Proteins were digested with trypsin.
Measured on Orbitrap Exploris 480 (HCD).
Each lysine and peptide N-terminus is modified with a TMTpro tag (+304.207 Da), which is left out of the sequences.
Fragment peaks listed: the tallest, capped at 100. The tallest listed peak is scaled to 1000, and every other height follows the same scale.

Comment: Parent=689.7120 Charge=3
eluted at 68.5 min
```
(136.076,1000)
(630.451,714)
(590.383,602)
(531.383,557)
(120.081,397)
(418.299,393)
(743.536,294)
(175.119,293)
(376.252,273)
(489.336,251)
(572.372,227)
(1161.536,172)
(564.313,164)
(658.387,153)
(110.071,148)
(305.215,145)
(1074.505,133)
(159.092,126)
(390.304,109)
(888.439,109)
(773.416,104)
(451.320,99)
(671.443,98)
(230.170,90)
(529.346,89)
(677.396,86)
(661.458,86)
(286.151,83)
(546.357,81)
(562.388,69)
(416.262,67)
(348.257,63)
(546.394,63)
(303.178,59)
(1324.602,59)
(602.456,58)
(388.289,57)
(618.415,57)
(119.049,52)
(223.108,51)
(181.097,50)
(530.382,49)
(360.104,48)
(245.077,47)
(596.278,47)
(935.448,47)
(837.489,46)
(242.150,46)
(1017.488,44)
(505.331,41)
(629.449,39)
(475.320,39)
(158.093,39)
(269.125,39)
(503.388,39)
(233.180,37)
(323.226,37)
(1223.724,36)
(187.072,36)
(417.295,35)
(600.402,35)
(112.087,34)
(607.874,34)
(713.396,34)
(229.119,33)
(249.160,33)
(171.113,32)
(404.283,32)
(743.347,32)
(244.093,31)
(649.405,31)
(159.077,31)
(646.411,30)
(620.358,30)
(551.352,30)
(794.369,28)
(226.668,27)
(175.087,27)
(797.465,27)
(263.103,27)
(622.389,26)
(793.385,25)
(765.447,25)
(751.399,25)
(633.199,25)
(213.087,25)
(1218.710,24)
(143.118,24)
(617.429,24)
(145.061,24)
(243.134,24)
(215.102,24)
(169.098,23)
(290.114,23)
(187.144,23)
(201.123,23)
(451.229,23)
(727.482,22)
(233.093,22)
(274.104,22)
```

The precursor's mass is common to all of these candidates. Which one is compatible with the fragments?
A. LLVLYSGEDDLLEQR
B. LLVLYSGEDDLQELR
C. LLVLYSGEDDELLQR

C. b and y ion matches: 13 for A, 12 for B and 15 for C.

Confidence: secure
What each peak is: {"112.087": "immonium R-NH3", "136.076": "immonium Y", "145.061": "internal SG", "158.093": "y1-NH3", "159.077": "internal GE-CO", "175.119": "y1", "187.072": "internal GE", "242.150": "internal LQ", "243.134": "internal EL", "245.077": "internal ED", "274.104": "internal SGE", "286.151": "y2-NH3", "303.178": "y2", "305.215": "intact tag", "360.104": "internal EDD", "390.304": "a1", "416.262": "y3", "418.299": "b1", "503.388": "a2", "529.346": "y4", "531.383": "b2", "602.456": "a3", "630.451": "b3", "658.387": "y5", "743.536": "b4", "773.416": "y6", "888.439": "y7", "1017.488": "y8", "1074.505": "y9", "1161.536": "y10", "1324.602": "y11"}